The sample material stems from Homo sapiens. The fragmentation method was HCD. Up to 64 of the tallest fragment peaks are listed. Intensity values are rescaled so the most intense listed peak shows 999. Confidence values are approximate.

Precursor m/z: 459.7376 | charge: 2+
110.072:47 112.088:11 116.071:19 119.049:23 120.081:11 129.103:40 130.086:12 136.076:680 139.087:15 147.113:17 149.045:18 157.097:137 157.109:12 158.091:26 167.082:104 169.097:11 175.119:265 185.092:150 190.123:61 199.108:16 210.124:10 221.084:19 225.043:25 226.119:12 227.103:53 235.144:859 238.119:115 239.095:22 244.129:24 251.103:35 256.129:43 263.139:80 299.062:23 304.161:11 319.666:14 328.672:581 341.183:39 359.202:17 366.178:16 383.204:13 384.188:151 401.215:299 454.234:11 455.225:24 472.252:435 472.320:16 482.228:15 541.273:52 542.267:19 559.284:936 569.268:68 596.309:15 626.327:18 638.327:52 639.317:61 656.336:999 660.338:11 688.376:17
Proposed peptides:
#1 YVPSAPER: firm, 99%
Formula: C41H63N11O13; Precursor error: -0.0 ppm; Explained intensity: 89%; Protein: Platelet-derived growth factor receptor beta (PDGFRB, P09619); Residues: 778-785; Species: Homo sapiens; Measured neutral mass: 917.461 Da; Order not fixed by the main ion series: Y1-V2
Ions assigned: 112.088 = immonium R-17, 136.076 = immonium Y, 157.097 = int. PS-28, 157.109 = y(1)-18, 158.091 = y(1)-17, 167.082 = int. PS-18, 169.097 = int. AP, 175.119 = y(1), 185.092 = int. PS, 199.108 = int. PE-28, 227.103 = int. PE, 235.144 = a(2), 238.119 = int. PSA-18, 256.129 = int. PSA, 263.139 = b(2), 304.161 = y(2), 319.666 = y(6)-18^2, 328.672 = y(6)^2, 383.204 = y(3)-18, 384.188 = y(3)-17, 401.215 = y(3), 455.225 = y(4)-17, 472.252 = y(4), 482.228 = int. PSAPE, 541.273 = y(5)-18, 559.284 = y(5), 638.327 = y(6)-18, 656.336 = y(6)